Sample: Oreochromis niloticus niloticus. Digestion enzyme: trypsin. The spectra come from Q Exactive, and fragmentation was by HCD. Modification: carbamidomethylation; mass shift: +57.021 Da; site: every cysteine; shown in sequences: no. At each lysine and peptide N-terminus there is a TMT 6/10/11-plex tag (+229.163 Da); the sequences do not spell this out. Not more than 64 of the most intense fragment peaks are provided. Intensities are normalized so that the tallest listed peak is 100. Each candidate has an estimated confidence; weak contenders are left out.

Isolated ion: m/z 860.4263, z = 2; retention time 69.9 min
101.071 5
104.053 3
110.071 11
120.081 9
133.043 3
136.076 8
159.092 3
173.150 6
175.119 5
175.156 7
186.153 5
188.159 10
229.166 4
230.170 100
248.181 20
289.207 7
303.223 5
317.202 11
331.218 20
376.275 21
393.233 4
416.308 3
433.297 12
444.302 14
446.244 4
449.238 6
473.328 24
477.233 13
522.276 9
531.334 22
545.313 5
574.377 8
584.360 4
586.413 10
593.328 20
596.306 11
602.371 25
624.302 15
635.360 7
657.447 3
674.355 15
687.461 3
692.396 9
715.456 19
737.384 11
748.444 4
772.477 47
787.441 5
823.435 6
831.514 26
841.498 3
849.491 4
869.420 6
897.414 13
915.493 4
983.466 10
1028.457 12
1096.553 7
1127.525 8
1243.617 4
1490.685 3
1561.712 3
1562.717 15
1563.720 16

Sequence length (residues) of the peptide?
Peptide length = 10 residues.

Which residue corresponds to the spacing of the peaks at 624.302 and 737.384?
The difference is 113.082, which corresponds to leucine or isoleucine (L/I), residue mass 113.084.

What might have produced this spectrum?
SCFLCMVCGK [almost certain, 99%]

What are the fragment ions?
230.170 is whole tag, 376.275 is y1, 593.328 is y3, 624.302 is b3, 477.233 is b2, 897.414 is b5, 433.297 is y2, 1028.457 is b6, 737.384 is b4, 596.306 is a3, 317.202 is b1, 983.466 is y6, 120.081 is imm. F, 692.396 is y4, 1127.525 is b7, 1096.553 is y7, 289.207 is a1, 823.435 is y5, 449.238 is a2, 869.420 is a5, 1243.617 is y8, 133.043 is imm. C(cam), 104.053 is imm. M

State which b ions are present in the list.
b1, b2, b3, b4, b5, b6 and b7.

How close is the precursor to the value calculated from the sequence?
A theoretical m/z of 860.4264 puts the error at -0.1 ppm.

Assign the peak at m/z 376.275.
The identity of the m/z 376.275 peak is y1: the last residue (K), charge 1+.